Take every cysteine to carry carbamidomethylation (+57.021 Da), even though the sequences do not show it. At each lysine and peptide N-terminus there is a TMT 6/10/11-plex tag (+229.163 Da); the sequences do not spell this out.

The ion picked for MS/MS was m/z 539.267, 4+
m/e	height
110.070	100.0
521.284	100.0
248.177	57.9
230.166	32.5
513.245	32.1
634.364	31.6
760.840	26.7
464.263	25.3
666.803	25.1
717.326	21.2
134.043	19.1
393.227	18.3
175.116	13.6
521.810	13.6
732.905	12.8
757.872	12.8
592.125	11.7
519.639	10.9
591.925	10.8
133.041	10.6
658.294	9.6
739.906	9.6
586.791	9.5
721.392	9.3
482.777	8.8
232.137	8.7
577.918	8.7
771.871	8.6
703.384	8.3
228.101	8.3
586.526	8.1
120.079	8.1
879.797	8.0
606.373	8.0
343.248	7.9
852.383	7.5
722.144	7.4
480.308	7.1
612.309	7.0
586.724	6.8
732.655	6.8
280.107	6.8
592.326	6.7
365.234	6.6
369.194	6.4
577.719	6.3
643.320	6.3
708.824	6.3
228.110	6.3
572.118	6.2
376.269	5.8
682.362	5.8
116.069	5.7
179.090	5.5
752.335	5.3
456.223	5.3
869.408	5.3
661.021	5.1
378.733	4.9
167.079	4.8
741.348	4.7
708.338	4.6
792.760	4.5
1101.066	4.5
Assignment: YAGLSTCFRQEVGSHGR
Estimated probability: 0.99
Other candidates: none in contention
Theoretical neutral mass: 2153.0639 Da; Cleavages seen: 15 of 16; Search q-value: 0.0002; From protein: Serine--tRNA ligase, cytoplasmic (Sars1, P26638); Location: 294-310; Protein's organism: Mus musculus; Neutral mass: 2153.039 Da; Residues whose order the peaks leave open: F8-R9
Peak labels:
- imm(H), 110.070
- b3, 521.284
- tag ion, 230.166
- y5, 513.245
- b4, 634.364
- y13++, 760.840
- b2, 464.263
- y11++, 666.803
- y12++, 717.326
- b1, 393.227
- y1, 175.116
- imm(C(cam)), 133.041
- y11-NH3++, 658.294
- y10++, 586.791
- b5, 721.392
- y2, 232.137
- b11++, 771.871
- b5-H2O, 703.384
- imm(F), 120.079
- a4, 606.373
- y8-NH3, 852.383
- y6, 612.309
- a1, 365.234
- y3, 369.194
- b9++, 643.320
- y13-NH3++, 752.335
- y4, 456.223
- y8, 869.408
- y7, 741.348

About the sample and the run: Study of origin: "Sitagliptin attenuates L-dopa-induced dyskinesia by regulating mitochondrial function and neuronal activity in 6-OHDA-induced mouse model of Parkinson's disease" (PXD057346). Source organism: Mus musculus. Striatal proteins digested on S-Trap with trypsin/LysC, TMT 11-plex labelled, pooled, high-pH reversed-phase fractionated into 24 fractions; nanoLC on C18 with Orbitrap Exploris 240 plus FAIMS Pro (CV -45/-60), HCD MS/MS. Recorded for this sample: run type: fraction series; material: striatum; mixed conditions: vehicle + L-dopa and sitagliptin + L-dopa; fraction: fraction 07. Digestion protease: trypsin. Fragmentation by HCD; spectra measured on Orbitrap Exploris 240.